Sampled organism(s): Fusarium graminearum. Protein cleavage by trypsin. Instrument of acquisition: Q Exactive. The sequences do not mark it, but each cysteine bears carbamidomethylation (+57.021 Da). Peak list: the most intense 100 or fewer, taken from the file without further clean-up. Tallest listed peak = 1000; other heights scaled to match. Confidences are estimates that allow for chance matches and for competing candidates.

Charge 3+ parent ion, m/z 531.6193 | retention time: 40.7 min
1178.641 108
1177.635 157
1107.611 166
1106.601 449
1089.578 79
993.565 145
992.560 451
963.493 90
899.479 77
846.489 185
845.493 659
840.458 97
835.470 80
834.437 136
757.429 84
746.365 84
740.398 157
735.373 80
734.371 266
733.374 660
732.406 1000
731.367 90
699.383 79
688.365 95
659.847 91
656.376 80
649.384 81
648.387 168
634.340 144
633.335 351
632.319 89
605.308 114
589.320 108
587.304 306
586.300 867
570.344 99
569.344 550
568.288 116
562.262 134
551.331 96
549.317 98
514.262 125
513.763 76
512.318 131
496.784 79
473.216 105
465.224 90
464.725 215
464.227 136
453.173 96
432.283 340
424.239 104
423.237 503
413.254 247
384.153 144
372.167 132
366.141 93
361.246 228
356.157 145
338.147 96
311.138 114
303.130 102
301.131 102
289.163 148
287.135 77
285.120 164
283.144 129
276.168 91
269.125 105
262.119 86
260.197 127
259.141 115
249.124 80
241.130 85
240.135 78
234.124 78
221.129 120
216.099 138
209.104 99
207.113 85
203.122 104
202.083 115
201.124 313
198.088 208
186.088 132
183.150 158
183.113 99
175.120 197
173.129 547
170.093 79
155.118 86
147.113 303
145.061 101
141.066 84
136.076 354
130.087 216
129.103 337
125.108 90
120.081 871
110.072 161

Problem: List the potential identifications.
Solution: LSGGTANFIYHATLK
Certainty: 0.99

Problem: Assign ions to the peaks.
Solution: 732.41 [y6]; 120.08 [imm(F)]; 845.49 [y7]; 569.34 [y5]; 173.13 [a2]; 423.24 [internal HATL]; 992.56 [y8]; 1106.60 [y9]; 136.08 [imm(Y)]; 432.28 [y4]; 129.10 [y1-18]; 201.12 [b2]; 147.11 [y1]; 361.25 [y3]; 130.09 [y1-17]; 198.09 [internal GGT-18]; 846.49 [y7 iso1]; 1107.61 [y9 iso1]; 110.07 [imm(H)]; 1177.64 [y10]; 993.57 [y8 iso1]; 216.10 [internal GGT]; 186.09 [internal AN]; 372.17 [internal YHA]; 260.20 [y2]; 202.08 [internal SGG]; 589.32 [y10(2+)]; 1178.64 [y10 iso1]; 473.22 [internal YHAT]; 269.13 [internal TAN-18]; 424.24 [internal HATL iso1]; 301.13 [internal YH]; 303.13 [internal SGGT]; 145.06 [internal SG]; 183.11 [b2-18]; 570.34 [y5 iso1]; 209.10 [internal HA]; 551.33 [y5-18]; 659.85 [y12-17(2+)]; 276.17 [y5-18(2+)]; 262.12 [internal NF]; 1089.58 [y9-17]; 496.78 [y8(2+)]; 240.14 [b3-18]; 234.12 [internal NF-28]; 287.14 [internal TAN]

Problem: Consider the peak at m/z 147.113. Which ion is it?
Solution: The signal at m/z 147.113 is annotated y1: the last residue (K), charge 1+.

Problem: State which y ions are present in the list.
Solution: y1, y2, y3, y4, y5, y6, y7, y8, y9 and y10.